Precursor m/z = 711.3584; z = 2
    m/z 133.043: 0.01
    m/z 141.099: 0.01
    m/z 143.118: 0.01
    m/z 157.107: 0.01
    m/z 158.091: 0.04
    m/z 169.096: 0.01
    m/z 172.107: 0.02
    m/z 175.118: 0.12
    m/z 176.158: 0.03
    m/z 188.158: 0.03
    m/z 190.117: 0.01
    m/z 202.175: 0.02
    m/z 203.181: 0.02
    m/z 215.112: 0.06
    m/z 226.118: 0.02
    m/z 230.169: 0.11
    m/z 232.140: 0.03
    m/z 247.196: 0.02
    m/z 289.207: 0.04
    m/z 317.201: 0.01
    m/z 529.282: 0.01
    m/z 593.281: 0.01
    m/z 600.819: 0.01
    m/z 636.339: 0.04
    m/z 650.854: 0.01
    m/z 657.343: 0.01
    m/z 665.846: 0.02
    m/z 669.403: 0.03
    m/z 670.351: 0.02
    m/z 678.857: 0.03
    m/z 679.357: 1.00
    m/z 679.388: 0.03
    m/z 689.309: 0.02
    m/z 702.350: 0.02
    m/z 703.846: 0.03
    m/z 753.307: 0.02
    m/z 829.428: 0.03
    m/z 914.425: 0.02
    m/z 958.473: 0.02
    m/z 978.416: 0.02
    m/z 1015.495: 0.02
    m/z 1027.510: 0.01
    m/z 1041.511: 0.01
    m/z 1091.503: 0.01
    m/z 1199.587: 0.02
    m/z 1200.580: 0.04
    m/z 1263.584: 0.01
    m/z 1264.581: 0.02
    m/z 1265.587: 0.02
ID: [+229.1629]-SM[+15.9949]EC[+57.0215]PAGIVGR
Probability: 0.99
Modifications: a TMT 6/10/11-plex tag on the N-terminus, oxidation on M2 and carbamidomethylation on C4; Intensity explained: 76%; Protein: WW domain-containing protein (HaLaN_21195, A0A699ZLA3); Position in protein: 99-109; Residues the ladder does not order: P5-G7
Annotated peaks:
    m/z 133.043: 0.01 <immonium C(cam)>
    m/z 141.099: 0.01 <unassigned>
    m/z 143.118: 0.01 <unassigned>
    m/z 157.107: 0.01 <y_1-H2O>
    m/z 158.091: 0.04 <y_1-NH3>
    m/z 169.096: 0.01 <unassigned>
    m/z 172.107: 0.02 <unassigned>
    m/z 175.118: 0.12 <y_1>
    m/z 176.158: 0.03 <unassigned>
    m/z 188.158: 0.03 <unassigned>
    m/z 190.117: 0.01 <unassigned>
    m/z 202.175: 0.02 <unassigned>
    m/z 203.181: 0.02 <unassigned>
    m/z 215.112: 0.06 <y_2-NH3>
    m/z 226.118: 0.02 <internal-PAG>
    m/z 230.169: 0.11 <whole tag>
    m/z 232.140: 0.03 <y_2>
    m/z 247.196: 0.02 <unassigned>
    m/z 289.207: 0.04 <a_1>
    m/z 317.201: 0.01 <b_1>
    m/z 529.282: 0.01 <b_3-CH4SO>
    m/z 593.281: 0.01 <b_3>
    m/z 600.819: 0.01 <unassigned>
    m/z 636.339: 0.04 <unassigned>
    m/z 650.854: 0.01 <unassigned>
    m/z 657.343: 0.01 <unassigned>
    m/z 665.846: 0.02 <unassigned>
    m/z 669.403: 0.03 <y_7>
    m/z 670.351: 0.02 <unassigned>
    m/z 678.857: 0.03 <unassigned>
    m/z 679.357: 1.00 <p-CH4SO²⁺>
    m/z 679.388: 0.03 <unassigned>
    m/z 689.309: 0.02 <b_4-CH4SO>
    m/z 702.350: 0.02 <p-H2O²⁺>
    m/z 703.846: 0.03 <unassigned>
    m/z 753.307: 0.02 <b_4>
    m/z 829.428: 0.03 <y_8>
    m/z 914.425: 0.02 <b_7-CH4SO>
    m/z 958.473: 0.02 <y_9>
    m/z 978.416: 0.02 <b_7>
    m/z 1015.495: 0.02 <unassigned>
    m/z 1027.510: 0.01 <unassigned>
    m/z 1041.511: 0.01 <y_10-CH4SO>
    m/z 1091.503: 0.01 <b_8>
    m/z 1199.587: 0.02 <unassigned>
    m/z 1200.580: 0.04 <unassigned>
    m/z 1263.584: 0.01 <unassigned>
    m/z 1264.581: 0.02 <unassigned>
    m/z 1265.587: 0.02 <unassigned>

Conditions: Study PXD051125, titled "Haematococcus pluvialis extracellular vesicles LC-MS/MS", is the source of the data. Sample conditions: organism: Haematococcus pluvialis; material: extracellular vesicles from culture medium; treatment: high light (350 µmol/m2/s) and sodium acetate (45 mM) stress; extract: exosome protein extraction kit, tryptic peptides; method: TMT labelling, HPLC fractionation, LC-MS/MS. For digestion, trypsin was used.